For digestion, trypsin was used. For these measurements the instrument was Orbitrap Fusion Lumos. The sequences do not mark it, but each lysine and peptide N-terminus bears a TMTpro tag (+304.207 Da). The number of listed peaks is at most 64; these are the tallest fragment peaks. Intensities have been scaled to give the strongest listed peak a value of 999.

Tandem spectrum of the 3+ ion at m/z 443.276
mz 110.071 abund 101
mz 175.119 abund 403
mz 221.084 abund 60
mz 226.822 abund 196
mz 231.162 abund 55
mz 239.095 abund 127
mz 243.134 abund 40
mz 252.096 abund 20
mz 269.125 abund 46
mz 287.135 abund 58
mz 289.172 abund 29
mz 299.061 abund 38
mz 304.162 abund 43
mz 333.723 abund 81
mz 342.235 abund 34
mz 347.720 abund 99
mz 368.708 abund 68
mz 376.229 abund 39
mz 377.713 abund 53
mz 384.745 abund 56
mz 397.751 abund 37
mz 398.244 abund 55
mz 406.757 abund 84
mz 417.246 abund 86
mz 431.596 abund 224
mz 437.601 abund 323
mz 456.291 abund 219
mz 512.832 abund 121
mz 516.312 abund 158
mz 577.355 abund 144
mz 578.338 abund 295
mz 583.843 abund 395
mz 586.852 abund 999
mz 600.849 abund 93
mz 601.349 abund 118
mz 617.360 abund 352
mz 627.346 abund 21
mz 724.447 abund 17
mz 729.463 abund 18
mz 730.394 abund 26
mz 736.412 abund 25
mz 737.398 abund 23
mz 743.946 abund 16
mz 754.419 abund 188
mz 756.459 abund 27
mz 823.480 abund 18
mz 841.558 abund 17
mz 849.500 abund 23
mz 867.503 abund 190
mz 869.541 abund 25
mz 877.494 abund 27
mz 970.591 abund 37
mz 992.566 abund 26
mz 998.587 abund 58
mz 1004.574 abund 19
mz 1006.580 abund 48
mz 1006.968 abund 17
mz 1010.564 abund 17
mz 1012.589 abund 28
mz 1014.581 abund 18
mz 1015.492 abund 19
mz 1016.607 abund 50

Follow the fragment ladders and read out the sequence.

Precursor m/z 443.276, charge 3+, neutral mass 1326.806 Da.

Stepping through the y ions from the C-terminus, beginning from water plus a proton (19.018):
y1 175.119: +156.101 = R
y2 304.162: +129.043 = E
y3 417.246: +113.084 = L/I
y4 516.312: +99.066 = V
y5 617.360: +101.048 = T
y6 754.419: +137.059 = H
y7 867.503: +113.084 = L/I
From the final y ion to the full peptide (MH+): 460.31 = R with the terminal +304.21

The peptide matched here is RLHTVLER; its mass is calculated as 1326.806 Da. Caveat: nothing in these steps tells L from I.

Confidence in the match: 99%
Assignments: immonium H = 110.071 | y1 = 175.119 | b1^2+ = 231.162 | internal LE = 243.134 | y2-NH3 = 287.135 | y2 = 304.162 | b3-NH3^2+ = 347.720 | y6-H2O^2+ = 368.708 | y6^2+ = 377.713 | b4-H2O^2+ = 397.751 | b4-NH3^2+ = 398.244 | b4^2+ = 406.757 | y3 = 417.246 | prec-NH3^3+ = 437.601 | b5^2+ = 456.291 | b6^2+ = 512.832 | y4 = 516.312 | b7^2+ = 577.355 | y5 = 617.360 | y6-H2O = 736.412 | y6-NH3 = 737.398 | y6 = 754.419 | y7-H2O = 849.500 | y7 = 867.503